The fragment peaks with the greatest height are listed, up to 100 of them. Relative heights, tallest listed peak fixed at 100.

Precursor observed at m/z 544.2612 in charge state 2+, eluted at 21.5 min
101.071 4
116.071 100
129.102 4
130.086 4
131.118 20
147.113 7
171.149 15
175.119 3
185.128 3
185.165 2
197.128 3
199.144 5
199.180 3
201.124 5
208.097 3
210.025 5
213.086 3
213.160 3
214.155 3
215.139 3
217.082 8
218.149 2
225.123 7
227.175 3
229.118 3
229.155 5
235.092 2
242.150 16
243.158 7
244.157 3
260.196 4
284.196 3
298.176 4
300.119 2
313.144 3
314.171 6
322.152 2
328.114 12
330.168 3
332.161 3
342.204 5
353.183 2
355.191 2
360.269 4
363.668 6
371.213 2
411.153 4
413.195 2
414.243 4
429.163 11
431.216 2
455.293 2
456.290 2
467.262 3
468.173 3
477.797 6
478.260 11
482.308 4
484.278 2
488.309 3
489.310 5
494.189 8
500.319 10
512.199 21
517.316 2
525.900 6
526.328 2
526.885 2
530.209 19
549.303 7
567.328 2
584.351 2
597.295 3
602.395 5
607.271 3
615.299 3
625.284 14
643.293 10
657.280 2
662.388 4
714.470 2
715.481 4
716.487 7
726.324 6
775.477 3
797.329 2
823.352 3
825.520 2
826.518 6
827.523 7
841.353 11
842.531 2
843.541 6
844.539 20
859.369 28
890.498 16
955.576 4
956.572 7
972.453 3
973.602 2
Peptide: PDDTTITDLP
Estimated confidence: confident, 99%
Other possibilities: none close
Formula: C46H74N10O20
Theoretical neutral mass: 1086.5081 Da
Mass error: -0.2 ppm
Intensity explained: 40%
Bonds covered: 7 of 9
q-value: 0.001
From protein: Isoaspartyl peptidase/L-asparaginase (ASRGL1, Q7L266)
Protein's organism: Homo sapiens
Measured neutral mass: 1086.508 Da
Termini: one end was not made by the enzyme
Stretches of unproven order: P1-D2, T7-D8
What each peak is:
116.071,y1+
213.086,b2+
229.155,y2+
300.119,a3+
328.114,b3+
330.168,int. ITD
411.153,b4-H2O+
429.163,b4+
431.216,int. DTTI
512.199,b5-H2O+
530.209,b5+
615.299,a6+
625.284,b6-H2O+
643.293,b6+
726.324,b7-H2O+
841.353,b8-H2O+
859.369,b8+
972.453,b9+

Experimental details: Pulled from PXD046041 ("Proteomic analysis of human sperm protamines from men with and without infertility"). Sample source (organism): Homo sapiens. Conditions of this sample: material: sperm; extract: acid-extracted protamines, gel bands of protamine 1 and 2. Digestion enzyme: trypsin. Run on Orbitrap Fusion Lumos.